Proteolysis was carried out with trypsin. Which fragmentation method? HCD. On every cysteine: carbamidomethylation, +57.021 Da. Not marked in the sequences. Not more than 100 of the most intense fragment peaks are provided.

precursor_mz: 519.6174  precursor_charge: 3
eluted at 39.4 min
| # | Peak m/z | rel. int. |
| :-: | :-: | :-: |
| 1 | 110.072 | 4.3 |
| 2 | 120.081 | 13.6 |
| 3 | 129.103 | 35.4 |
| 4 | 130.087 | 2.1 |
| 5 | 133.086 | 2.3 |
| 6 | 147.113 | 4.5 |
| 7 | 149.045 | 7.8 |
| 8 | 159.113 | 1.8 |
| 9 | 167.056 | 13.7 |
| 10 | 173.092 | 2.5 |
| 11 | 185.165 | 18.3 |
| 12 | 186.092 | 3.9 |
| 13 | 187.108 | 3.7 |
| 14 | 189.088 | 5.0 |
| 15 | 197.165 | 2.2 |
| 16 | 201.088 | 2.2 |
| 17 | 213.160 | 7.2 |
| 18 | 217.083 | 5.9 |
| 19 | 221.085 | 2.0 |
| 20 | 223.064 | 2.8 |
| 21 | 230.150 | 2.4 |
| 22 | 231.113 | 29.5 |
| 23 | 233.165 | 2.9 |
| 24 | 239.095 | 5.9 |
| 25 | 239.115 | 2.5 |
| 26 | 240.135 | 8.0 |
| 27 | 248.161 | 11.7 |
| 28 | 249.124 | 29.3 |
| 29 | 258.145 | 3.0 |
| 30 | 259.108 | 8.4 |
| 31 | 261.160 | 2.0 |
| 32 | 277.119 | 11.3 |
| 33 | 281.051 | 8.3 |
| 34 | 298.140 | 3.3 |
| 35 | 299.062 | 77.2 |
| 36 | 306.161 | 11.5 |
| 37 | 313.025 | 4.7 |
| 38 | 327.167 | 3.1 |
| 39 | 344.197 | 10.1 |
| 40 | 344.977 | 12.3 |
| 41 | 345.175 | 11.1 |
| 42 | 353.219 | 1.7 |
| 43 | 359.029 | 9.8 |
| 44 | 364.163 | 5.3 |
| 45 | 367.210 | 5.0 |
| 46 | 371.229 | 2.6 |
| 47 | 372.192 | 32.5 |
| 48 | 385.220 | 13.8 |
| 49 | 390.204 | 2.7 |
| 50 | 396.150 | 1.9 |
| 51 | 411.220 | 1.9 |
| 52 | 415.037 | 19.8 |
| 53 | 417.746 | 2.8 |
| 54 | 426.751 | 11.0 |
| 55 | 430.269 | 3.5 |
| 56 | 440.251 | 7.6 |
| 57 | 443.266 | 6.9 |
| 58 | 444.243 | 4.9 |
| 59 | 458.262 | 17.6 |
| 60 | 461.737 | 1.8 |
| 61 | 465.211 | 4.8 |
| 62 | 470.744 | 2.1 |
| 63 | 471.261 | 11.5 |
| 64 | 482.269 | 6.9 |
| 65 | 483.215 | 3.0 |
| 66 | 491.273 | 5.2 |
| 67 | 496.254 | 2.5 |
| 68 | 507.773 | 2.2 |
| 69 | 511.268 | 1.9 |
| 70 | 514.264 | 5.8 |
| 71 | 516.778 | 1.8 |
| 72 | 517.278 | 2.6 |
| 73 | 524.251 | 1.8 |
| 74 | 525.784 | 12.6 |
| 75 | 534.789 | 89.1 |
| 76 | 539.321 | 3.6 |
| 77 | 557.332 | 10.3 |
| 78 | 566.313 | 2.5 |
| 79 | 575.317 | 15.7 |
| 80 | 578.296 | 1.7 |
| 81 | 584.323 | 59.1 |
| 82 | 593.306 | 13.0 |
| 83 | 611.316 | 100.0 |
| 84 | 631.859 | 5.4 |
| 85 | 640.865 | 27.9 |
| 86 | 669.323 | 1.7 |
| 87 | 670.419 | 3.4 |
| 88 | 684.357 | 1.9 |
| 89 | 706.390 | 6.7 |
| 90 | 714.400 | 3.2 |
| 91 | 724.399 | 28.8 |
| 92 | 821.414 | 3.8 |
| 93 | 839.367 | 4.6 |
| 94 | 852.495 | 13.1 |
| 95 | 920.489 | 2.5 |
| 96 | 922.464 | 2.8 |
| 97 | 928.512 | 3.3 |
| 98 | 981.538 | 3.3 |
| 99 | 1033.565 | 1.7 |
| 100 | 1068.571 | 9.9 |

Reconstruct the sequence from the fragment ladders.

Precursor m/z = 519.6174, charge = 3+, neutral mass = 1555.830 Da.

y ladder as read from the C-terminus, with water plus a proton (19.018) as the base:
y1 147.113: +128.095 = K
y2 248.161: +101.048 = T
y3 385.220: +137.059 = H
y4 514.264: +129.044 = E
y5 611.316: +97.052 = P
y6 724.399: +113.083 = L/I
y7 852.495: +128.096 = K
y8 981.538: +129.043 = E
y9 1068.571: +87.033 = S
Beyond the last y ion, up to the whole peptide (MH+): 488.27 = a gap of unknown composition

b ladder, read from the N-terminal end, beginning with a proton (1.007):
b2 277.119: +276.112 = a gap that could be E + F
b3 390.204: +113.085 = L/I

Given the precursor mass, the b ion at 390.204 and the y ion at 1068.571 break bonds that are 99.07 apart: V

Partial sequence: <276.112>LVSEKLPEHTK. L = Leu or Ile.

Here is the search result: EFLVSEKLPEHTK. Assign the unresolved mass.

EF accounts for the 276.112 gap (calc. 276.111).
Calculated mass 1555.825 Da; observed 1555.830 Da.

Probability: 0.99
Peaks accounted for: 611.316 (y5); 534.789 (y9^2+); 584.323 (y10^2+); 129.103 (y1-H2O); 372.192 (b3-H2O); 249.124 (a2); 724.399 (y6); 640.865 (y11^2+); 185.165 (internal LV-CO); 458.262 (internal SEKL); 575.317 (y10-H2O^2+); 385.220 (y3); 120.081 (immonium F); 852.495 (y7); 593.306 (y5-H2O); 525.784 (y9-H2O^2+); 248.161 (y2); 471.261 (b4-H2O); 306.161 (y5^2+); 277.119 (b2); 345.175 (internal SEK); 426.751 (y7^2+); 1068.571 (y9); 259.108 (b2-H2O); 240.135 (internal EK-H2O); 213.160 (internal LV); 482.269 (y8-H2O^2+); 706.390 (y6-H2O); 217.083 (internal SE); 514.264 (y4); 631.859 (y11-H2O^2+); 364.163 (internal PEH); 491.273 (y8^2+); 367.210 (y3-H2O); 189.088 (internal SE-CO); 444.243 (internal VSEK); 465.211 (internal PEHT); 147.113 (y1); 110.072 (immonium H); 187.108 (internal VS); 981.538 (y8); 928.512 (b8-H2O); 714.400 (y12^2+); 327.167 (internal SEK-H2O); 258.145 (internal EK); 233.165 (internal FL-CO); 417.746 (y7-H2O^2+); 390.204 (b3); 371.229 (internal EKL); 496.254 (y4-H2O); 239.115 (internal HT); 230.150 (y2-H2O); 130.087 (y1-NH3); 261.160 (internal FL); 159.113 (internal VS-CO); 353.219 (internal EKL-H2O); 578.296 (b10-NH3^2+)